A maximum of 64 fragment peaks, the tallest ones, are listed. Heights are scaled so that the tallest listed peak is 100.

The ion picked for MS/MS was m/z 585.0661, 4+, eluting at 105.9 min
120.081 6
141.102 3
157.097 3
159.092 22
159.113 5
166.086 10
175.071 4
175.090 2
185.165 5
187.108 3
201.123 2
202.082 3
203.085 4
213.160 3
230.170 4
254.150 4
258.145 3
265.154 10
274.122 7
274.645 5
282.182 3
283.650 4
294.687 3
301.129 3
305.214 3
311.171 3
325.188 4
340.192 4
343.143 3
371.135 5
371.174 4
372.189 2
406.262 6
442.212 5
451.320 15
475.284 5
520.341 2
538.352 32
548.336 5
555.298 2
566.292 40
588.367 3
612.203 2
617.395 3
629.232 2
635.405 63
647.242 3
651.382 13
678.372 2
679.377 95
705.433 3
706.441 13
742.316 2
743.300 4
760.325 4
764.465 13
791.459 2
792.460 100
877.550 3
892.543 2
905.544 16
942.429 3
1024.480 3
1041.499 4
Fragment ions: y1 = 451.320; y2 = 538.352; y3 = 635.405; y4 = 706.441; y6 = 892.543; b6 = 647.242; b7 = 760.325; y2-H2O = 520.341; y3-H2O = 617.395; b3-H2O = 371.135; b6-H2O = 629.232; b7-H2O = 742.316; b7-NH3 = 743.300; b9-H2O = 942.429; b10-H2O = 1041.499; a2 = 175.071; internal-SGI = 258.145; internal-MAA = 274.122; internal-NSGI = 372.189; imm. W = 159.092; cleaved tag = 305.214
Rank 1: DSWNSGIISVMAALSVAPSK(tmtpro)
Reliability: very likely, 90%
Other possibilities: n/a
Matched intensity: 32%; Bond coverage: 7 of 19; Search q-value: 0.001; Species: Rattus norvegicus; Observed mass: 2336.235 Da

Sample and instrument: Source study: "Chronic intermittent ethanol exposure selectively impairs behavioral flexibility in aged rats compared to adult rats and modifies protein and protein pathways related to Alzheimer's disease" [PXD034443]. Origin (species): Rattus norvegicus. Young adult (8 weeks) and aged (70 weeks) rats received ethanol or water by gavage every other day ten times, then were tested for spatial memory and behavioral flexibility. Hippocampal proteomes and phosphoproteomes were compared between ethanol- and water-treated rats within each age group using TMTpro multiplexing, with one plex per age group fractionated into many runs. Conditions of this sample: material: hippocampus; time: young adult (8 weeks old at start); tmt mix: ethanol gavage and water gavage rats; fraction: 17. For digestion, trypsin was used. Instrument for these spectra: Q Exactive HF.